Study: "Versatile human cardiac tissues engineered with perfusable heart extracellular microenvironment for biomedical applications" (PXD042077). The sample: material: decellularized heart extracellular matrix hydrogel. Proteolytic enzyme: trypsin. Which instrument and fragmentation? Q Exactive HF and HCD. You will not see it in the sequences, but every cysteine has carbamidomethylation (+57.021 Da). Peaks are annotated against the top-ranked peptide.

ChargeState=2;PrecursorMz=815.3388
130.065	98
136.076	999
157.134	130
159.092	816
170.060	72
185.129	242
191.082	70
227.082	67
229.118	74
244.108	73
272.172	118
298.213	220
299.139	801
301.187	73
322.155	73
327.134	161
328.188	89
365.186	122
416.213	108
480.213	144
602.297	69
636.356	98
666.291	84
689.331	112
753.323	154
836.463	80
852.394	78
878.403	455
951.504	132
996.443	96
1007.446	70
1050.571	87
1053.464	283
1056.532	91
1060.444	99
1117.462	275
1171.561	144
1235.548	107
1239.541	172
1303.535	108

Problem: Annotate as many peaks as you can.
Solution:
y_3 +M(+15.99)AK 365.186
y_4 +D 480.213
y_5 +W 666.291
y_6 +S 753.323
y_9 +GSY 1060.444
y_10 +G 1117.462
y_11 +W 1303.535
b_2 +YY 327.134
y_3-CH4SO 301.187
y_4-CH4SO 416.213
y_5-CH4SO 602.297
y_7-CH4SO 852.394
y_9-CH4SO 996.443
y_10-CH4SO 1053.464
y_11-CH4SO 1239.541
a_2 299.139
internal WG 244.108
imm Y 136.076
imm W 159.092

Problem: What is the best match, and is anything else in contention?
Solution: YYWGGSYSWDM(+15.99)AK (confidence 0.99)